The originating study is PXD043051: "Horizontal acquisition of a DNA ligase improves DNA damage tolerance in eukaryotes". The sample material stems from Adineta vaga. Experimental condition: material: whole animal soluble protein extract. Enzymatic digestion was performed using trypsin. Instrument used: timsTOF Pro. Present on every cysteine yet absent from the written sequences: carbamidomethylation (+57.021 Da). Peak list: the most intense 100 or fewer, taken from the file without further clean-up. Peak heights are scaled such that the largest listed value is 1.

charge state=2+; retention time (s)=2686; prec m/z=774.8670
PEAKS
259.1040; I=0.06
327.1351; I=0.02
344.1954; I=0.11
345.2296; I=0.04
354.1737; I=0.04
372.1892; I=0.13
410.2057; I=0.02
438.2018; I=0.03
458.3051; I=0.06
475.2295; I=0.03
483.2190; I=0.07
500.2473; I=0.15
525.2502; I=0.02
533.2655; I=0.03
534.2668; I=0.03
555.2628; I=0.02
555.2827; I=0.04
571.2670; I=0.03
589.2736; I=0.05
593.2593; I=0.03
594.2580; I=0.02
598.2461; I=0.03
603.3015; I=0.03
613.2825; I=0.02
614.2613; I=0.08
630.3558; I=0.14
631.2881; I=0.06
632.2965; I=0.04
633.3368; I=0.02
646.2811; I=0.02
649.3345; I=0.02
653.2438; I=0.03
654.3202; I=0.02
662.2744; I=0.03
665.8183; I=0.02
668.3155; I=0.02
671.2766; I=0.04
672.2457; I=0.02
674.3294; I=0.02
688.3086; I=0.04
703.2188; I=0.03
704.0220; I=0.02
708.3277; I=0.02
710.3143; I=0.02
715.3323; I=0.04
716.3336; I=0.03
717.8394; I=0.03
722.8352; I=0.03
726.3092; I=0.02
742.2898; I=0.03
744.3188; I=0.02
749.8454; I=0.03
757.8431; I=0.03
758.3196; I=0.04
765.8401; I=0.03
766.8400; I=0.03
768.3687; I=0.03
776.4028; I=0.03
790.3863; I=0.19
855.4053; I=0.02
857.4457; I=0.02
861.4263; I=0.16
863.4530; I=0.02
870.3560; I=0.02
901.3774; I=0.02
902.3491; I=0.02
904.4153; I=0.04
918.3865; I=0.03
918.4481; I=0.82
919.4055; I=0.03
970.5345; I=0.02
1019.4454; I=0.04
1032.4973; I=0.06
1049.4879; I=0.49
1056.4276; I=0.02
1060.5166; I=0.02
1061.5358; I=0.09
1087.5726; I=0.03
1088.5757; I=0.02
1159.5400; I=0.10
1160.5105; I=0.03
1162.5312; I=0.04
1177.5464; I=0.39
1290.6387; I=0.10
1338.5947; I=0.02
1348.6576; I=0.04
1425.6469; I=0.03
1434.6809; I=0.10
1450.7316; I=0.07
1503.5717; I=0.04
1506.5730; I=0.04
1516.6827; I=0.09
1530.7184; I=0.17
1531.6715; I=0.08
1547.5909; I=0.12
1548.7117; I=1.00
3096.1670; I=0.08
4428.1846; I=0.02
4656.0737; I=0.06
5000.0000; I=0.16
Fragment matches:
y3	345.2296
y4	458.3051
y6	630.3558
y7	790.3863
y8	861.4263
y9	918.4481
y14	1434.6809
y14++	717.8394
b6	631.2881
b7	688.3086
b6-H2O	613.2825
b6-NH3	614.2613
b7-NH3	671.2766
b9-H2O	901.3774
b9-NH3	902.3491
b6 isotope	632.2965
Peptide call: NAGIQM[+15.9949]GACGDIAVR, 99%
Theoretical neutral mass: 1547.7184 Da | Error: +0.6 ppm | Share of listed intensity explained: 26% | Backbone bonds with an ion: 7 of 14 | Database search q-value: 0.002